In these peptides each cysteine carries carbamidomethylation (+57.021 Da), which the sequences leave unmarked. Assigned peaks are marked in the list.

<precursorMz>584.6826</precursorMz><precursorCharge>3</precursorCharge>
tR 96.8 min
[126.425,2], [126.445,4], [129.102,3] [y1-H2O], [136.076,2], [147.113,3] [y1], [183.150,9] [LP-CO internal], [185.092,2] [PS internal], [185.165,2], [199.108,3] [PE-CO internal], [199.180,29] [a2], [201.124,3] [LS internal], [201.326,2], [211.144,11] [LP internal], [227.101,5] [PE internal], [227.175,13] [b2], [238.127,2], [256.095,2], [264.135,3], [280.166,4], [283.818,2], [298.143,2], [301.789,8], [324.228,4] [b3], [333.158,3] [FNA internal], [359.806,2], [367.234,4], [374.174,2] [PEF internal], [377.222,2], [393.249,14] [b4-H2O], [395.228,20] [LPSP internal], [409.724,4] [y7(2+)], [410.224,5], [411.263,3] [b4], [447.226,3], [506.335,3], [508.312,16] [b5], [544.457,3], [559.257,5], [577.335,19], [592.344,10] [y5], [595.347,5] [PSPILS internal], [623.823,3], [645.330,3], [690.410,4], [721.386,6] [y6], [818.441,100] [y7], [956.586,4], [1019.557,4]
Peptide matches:
1) LLPSPILSIPEFNALK (0.99)
Elemental formula: C84H138N18O22
Monoisotopic mass: 1751.0233 Da
Protein match: Glutamate synthase [NADH] (SMACR_02431, A0A8S8ZNE8)
Protein's organism: Sordaria macrospora
Observed mass: 1751.026 Da
Residues whose order the peaks leave open: I6-I9, F12-L15

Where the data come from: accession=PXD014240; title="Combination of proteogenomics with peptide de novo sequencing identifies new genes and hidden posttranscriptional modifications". The sample derives from Sordaria macrospora. The digesting enzyme was trypsin.